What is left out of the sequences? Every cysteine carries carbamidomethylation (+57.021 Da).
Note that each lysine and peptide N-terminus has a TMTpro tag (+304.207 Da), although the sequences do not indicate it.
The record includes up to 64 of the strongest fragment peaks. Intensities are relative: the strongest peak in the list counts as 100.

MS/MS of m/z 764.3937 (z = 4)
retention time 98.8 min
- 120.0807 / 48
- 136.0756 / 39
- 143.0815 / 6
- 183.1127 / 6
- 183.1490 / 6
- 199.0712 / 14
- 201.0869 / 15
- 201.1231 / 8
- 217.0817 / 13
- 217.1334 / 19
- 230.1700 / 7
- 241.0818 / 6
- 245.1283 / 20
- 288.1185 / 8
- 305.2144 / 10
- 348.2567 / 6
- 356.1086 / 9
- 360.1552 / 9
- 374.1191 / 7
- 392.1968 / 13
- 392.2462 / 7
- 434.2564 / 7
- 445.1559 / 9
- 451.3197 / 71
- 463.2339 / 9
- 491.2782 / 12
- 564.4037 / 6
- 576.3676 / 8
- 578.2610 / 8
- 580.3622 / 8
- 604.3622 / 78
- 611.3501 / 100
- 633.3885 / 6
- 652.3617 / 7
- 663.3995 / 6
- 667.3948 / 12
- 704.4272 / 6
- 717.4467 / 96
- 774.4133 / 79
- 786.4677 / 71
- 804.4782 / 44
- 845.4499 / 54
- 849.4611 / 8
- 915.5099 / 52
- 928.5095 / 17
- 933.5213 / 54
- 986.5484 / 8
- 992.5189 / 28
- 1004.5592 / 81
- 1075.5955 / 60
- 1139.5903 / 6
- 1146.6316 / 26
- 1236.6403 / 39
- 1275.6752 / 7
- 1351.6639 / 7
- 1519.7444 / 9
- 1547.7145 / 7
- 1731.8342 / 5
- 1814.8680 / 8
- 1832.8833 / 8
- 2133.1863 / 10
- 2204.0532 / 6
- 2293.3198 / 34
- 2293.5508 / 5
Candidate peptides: {"EGLLSEAAAEEDIADPFFAYCK": "good, 90%"}
Cleavages seen: 19 of 21; Precursor neutral mass: 3053.546 Da; Order not shown by the fragments: E11-D12, I13-A14
Marked peaks:
- 120.0807 / 48 <F immonium>
- 136.0756 / 39 <Y immonium>
- 143.0815 / 6 <internal AA>
- 183.1127 / 6 <internal LS-H2O>
- 183.1490 / 6 <none>
- 199.0712 / 14 <internal SE-H2O>
- 201.0869 / 15 <internal EA>
- 201.1231 / 8 <internal LS>
- 217.0817 / 13 <internal SE>
- 217.1334 / 19 <internal PF-CO>
- 230.1700 / 7 <none>
- 241.0818 / 6 <none>
- 245.1283 / 20 <internal PF>
- 288.1185 / 8 <internal SEA>
- 305.2144 / 10 <tag ion>
- 348.2567 / 6 <none>
- 356.1086 / 9 <internal EED-H2O>
- 360.1552 / 9 <internal DPF>
- 374.1191 / 7 <internal EED>
- 392.1968 / 13 <internal PFF>
- 392.2462 / 7 <none>
- 434.2564 / 7 <b1+>
- 445.1559 / 9 <internal AEED>
- 451.3197 / 71 <y1+>
- 463.2339 / 9 <internal PFFA>
- 491.2782 / 12 <b2+>
- 564.4037 / 6 <none>
- 576.3676 / 8 <a3+>
- 578.2610 / 8 <none>
- 580.3622 / 8 <none>
- 604.3622 / 78 <b3+>
- 611.3501 / 100 <y2+>
- 633.3885 / 6 <none>
- 652.3617 / 7 <none>
- 663.3995 / 6 <none>
- 667.3948 / 12 <none>
- 704.4272 / 6 <none>
- 717.4467 / 96 <b4+>
- 774.4133 / 79 <y3+>
- 786.4677 / 71 <b5-H2O+>
- 804.4782 / 44 <b5+>
- 845.4499 / 54 <y4+>
- 849.4611 / 8 <none>
- 915.5099 / 52 <b6-H2O+>
- 928.5095 / 17 <none>
- 933.5213 / 54 <b6+>
- 986.5484 / 8 <b7-H2O+>
- 992.5189 / 28 <y5+>
- 1004.5592 / 81 <b7+>
- 1075.5955 / 60 <b8+>
- 1139.5903 / 6 <y6+>
- 1146.6316 / 26 <b9+>
- 1236.6403 / 39 <y7+>
- 1275.6752 / 7 <b10+>
- 1351.6639 / 7 <y8+>
- 1519.7444 / 9 <b12+>
- 1547.7145 / 7 <none>
- 1731.8342 / 5 <none>
- 1814.8680 / 8 <none>
- 1832.8833 / 8 <none>
- 2133.1863 / 10 <none>
- 2204.0532 / 6 <none>
- 2293.3198 / 34 <none>
- 2293.5508 / 5 <none>

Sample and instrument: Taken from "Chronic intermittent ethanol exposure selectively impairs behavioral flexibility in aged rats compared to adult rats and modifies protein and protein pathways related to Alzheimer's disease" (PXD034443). The biological material was derived from Rattus norvegicus. Sample conditions: material: hippocampus; time: aged (70 weeks old at start); tmt mix: ethanol gavage and water gavage rats; fraction: 18. Protease used: trypsin. What were the spectra measured on? Q Exactive HF.